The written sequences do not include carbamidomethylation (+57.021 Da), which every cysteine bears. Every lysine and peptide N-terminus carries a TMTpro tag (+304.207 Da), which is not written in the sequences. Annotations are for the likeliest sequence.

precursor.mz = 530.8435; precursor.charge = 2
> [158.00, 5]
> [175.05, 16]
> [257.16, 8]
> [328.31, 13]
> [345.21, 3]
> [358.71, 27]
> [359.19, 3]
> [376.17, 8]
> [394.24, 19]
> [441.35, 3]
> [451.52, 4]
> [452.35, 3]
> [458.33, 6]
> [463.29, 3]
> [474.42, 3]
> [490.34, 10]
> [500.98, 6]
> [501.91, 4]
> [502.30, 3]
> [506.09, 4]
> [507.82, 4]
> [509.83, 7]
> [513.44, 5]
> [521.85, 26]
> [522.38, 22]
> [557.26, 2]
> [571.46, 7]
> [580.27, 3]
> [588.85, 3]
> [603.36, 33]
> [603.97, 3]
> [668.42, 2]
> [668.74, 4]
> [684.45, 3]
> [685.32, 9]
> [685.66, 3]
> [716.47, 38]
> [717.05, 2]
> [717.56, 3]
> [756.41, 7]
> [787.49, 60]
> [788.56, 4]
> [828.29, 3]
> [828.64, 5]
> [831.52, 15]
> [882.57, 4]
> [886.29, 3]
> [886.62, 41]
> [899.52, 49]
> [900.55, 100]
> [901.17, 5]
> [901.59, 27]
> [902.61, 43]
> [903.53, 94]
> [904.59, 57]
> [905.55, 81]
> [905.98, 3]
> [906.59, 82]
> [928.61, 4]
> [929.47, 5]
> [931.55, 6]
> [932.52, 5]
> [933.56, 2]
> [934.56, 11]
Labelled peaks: y1-NH3 (158.00) | y1 (175.05) | y2-NH3 (257.16) | y3-NH3 (328.31) | y3 (345.21) | b1 (376.17) | y4-NH3 (441.35) | y4 (458.33) | b2 (490.34) | precursor-H2O 2+ (521.85) | y5 (571.46) | b3 (603.36) | y6-NH3 (668.42) | y6 (685.32) | b4 (716.47) | b5 (787.49) | b5 iso1 (788.56) | b6 (886.62)
Hits:
- ANILAVR	0.99
Molecular formula: C41[13C]7H86N12[15N]2O12
Theoretical neutral mass: 1059.6725 Da
Error: -0.1 ppm
Species: Streptomyces formicae
Observed mass: 1059.672 Da

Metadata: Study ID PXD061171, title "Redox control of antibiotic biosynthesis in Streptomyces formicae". Taxonomy: Streptomyces formicae. Sample conditions: material: whole-cell biomass; medium: SFM agar; time: 5 days growth. Cleavage enzyme: trypsin. MS2 spectra: CID, acquired on Orbitrap Eclipse. Fragments were measured at unit resolution, so match them within 0.5 m/z.